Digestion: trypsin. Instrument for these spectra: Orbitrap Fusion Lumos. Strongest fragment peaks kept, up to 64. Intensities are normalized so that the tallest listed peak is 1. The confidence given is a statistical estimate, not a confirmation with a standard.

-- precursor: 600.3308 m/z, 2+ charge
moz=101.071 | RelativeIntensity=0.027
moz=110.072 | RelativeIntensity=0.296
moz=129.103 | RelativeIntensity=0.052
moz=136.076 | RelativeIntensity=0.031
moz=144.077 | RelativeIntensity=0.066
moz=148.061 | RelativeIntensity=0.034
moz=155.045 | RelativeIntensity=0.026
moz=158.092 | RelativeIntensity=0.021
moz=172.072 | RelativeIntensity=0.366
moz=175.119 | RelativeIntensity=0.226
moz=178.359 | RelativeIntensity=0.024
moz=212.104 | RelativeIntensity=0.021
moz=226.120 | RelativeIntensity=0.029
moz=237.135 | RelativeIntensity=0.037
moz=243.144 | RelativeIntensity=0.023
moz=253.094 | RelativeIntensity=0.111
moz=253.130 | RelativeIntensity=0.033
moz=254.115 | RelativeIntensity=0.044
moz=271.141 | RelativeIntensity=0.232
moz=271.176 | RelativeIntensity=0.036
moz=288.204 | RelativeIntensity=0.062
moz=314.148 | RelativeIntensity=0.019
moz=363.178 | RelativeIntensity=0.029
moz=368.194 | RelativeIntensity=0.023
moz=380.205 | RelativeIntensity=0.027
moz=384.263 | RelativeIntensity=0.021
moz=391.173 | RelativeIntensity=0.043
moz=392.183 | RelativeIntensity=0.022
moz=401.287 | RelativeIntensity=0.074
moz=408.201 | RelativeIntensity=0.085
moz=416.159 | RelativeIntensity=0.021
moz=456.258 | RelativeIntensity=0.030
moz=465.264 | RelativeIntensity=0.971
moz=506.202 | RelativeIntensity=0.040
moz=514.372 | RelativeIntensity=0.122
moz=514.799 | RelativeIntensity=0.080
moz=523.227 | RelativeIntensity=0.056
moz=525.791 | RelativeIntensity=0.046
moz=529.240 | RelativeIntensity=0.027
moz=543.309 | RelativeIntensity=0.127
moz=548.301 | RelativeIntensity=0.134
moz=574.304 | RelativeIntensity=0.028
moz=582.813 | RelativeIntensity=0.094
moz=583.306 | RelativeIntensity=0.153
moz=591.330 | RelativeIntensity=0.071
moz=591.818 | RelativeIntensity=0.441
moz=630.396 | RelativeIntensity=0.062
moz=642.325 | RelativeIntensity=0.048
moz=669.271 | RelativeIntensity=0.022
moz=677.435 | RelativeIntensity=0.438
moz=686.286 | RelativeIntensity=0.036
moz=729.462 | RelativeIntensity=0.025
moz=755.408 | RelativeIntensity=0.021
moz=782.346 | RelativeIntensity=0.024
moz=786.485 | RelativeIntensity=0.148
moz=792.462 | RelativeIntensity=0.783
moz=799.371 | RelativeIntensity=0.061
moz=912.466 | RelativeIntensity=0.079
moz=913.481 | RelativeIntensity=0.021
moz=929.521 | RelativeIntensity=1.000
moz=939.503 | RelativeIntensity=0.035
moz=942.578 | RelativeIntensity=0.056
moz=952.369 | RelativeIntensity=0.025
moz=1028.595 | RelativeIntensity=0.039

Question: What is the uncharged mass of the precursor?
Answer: Neutral mass = 2 × (m/z − 1.00728) = 1198.647 Da.

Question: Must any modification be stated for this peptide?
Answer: No modifications to list.

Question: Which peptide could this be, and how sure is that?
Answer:
* NGVHDYLLIR (confidence 99%)

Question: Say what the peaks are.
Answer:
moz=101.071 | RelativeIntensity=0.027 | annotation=none
moz=110.072 | RelativeIntensity=0.296 | annotation=immonium H
moz=129.103 | RelativeIntensity=0.052 | annotation=none
moz=136.076 | RelativeIntensity=0.031 | annotation=immonium Y
moz=144.077 | RelativeIntensity=0.066 | annotation=a2
moz=148.061 | RelativeIntensity=0.034 | annotation=none
moz=155.045 | RelativeIntensity=0.026 | annotation=b2-NH3
moz=158.092 | RelativeIntensity=0.021 | annotation=y1-NH3
moz=172.072 | RelativeIntensity=0.366 | annotation=b2
moz=175.119 | RelativeIntensity=0.226 | annotation=y1
moz=178.359 | RelativeIntensity=0.024 | annotation=none
moz=212.104 | RelativeIntensity=0.021 | annotation=none
moz=226.120 | RelativeIntensity=0.029 | annotation=none
moz=237.135 | RelativeIntensity=0.037 | annotation=internal-VH
moz=243.144 | RelativeIntensity=0.023 | annotation=a3
moz=253.094 | RelativeIntensity=0.111 | annotation=internal-HD
moz=253.130 | RelativeIntensity=0.033 | annotation=b3-H2O
moz=254.115 | RelativeIntensity=0.044 | annotation=b3-NH3
moz=271.141 | RelativeIntensity=0.232 | annotation=b3
moz=271.176 | RelativeIntensity=0.036 | annotation=y2-NH3
moz=288.204 | RelativeIntensity=0.062 | annotation=y2
moz=314.148 | RelativeIntensity=0.019 | annotation=none
moz=363.178 | RelativeIntensity=0.029 | annotation=none
moz=368.194 | RelativeIntensity=0.023 | annotation=none
moz=380.205 | RelativeIntensity=0.027 | annotation=a4
moz=384.263 | RelativeIntensity=0.021 | annotation=y3-NH3
moz=391.173 | RelativeIntensity=0.043 | annotation=b4-NH3
moz=392.183 | RelativeIntensity=0.022 | annotation=internal-DYL
moz=401.287 | RelativeIntensity=0.074 | annotation=y3
moz=408.201 | RelativeIntensity=0.085 | annotation=b4
moz=416.159 | RelativeIntensity=0.021 | annotation=internal-HDY
moz=456.258 | RelativeIntensity=0.030 | annotation=y7-H2O++
moz=465.264 | RelativeIntensity=0.971 | annotation=y7++
moz=506.202 | RelativeIntensity=0.040 | annotation=b5-NH3
moz=514.372 | RelativeIntensity=0.122 | annotation=y4
moz=514.799 | RelativeIntensity=0.080 | annotation=y8++
moz=523.227 | RelativeIntensity=0.056 | annotation=b5
moz=525.791 | RelativeIntensity=0.046 | annotation=none
moz=529.240 | RelativeIntensity=0.027 | annotation=internal-HDYL
moz=543.309 | RelativeIntensity=0.127 | annotation=y9++
moz=548.301 | RelativeIntensity=0.134 | annotation=none
moz=574.304 | RelativeIntensity=0.028 | annotation=none
moz=582.813 | RelativeIntensity=0.094 | annotation=none
moz=583.306 | RelativeIntensity=0.153 | annotation=none
moz=591.330 | RelativeIntensity=0.071 | annotation=precursor-H2O++
moz=591.818 | RelativeIntensity=0.441 | annotation=precursor-NH3++
moz=630.396 | RelativeIntensity=0.062 | annotation=none
moz=642.325 | RelativeIntensity=0.048 | annotation=none
moz=669.271 | RelativeIntensity=0.022 | annotation=none
moz=677.435 | RelativeIntensity=0.438 | annotation=y5
moz=686.286 | RelativeIntensity=0.036 | annotation=b6
moz=729.462 | RelativeIntensity=0.025 | annotation=none
moz=755.408 | RelativeIntensity=0.021 | annotation=none
moz=782.346 | RelativeIntensity=0.024 | annotation=b7-NH3
moz=786.485 | RelativeIntensity=0.148 | annotation=none
moz=792.462 | RelativeIntensity=0.783 | annotation=y6
moz=799.371 | RelativeIntensity=0.061 | annotation=b7
moz=912.466 | RelativeIntensity=0.079 | annotation=b8
moz=913.481 | RelativeIntensity=0.021 | annotation=none
moz=929.521 | RelativeIntensity=1.000 | annotation=y7
moz=939.503 | RelativeIntensity=0.035 | annotation=none
moz=942.578 | RelativeIntensity=0.056 | annotation=none
moz=952.369 | RelativeIntensity=0.025 | annotation=none
moz=1028.595 | RelativeIntensity=0.039 | annotation=y8

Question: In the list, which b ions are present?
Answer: b2, b3, b4, b5, b6, b7 and b8.